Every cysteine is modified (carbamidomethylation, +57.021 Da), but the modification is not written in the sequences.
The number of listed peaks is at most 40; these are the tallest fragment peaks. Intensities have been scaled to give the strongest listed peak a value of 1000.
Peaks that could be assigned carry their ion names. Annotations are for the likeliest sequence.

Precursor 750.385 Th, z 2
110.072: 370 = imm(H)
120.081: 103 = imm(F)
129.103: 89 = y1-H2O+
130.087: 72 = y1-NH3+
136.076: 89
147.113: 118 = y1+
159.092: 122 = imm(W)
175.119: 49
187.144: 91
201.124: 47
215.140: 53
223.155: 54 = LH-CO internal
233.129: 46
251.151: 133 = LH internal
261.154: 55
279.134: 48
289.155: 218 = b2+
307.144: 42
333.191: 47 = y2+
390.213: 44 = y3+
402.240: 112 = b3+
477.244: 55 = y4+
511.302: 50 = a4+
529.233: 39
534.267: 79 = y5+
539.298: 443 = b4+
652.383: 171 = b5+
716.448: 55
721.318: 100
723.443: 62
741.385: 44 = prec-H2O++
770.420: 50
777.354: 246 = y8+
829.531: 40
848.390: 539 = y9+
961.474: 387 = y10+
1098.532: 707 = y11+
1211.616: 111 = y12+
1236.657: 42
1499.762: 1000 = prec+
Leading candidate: [Formyl]-FLLHLAGGEGSGWK, 90%
Mods: formylation on the N-terminus; Theoretical neutral mass: 1498.7569 Da; Share of listed intensity explained: 85%; Backbone bonds with an ion: 10 of 13; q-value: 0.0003; Precursor neutral mass: 1498.755 Da; Stretches of unproven order: F1-L2, G7-E9

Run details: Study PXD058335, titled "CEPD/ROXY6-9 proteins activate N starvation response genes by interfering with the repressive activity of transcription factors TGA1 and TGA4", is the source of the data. Source organism: Arabidopsis thaliana. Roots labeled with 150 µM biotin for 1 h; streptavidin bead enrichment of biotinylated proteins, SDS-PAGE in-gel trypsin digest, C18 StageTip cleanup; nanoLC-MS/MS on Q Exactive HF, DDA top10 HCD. Conditions of this sample: strain: Col-0; material: root; treatment: biotin 150 µM, 1 h; extract: streptavidin pull-down of biotinylated proteins. Proteins were subjected to digestion with trypsin. Acquired on Q Exactive HF. Note that fragments of known charge are reported as if singly charged.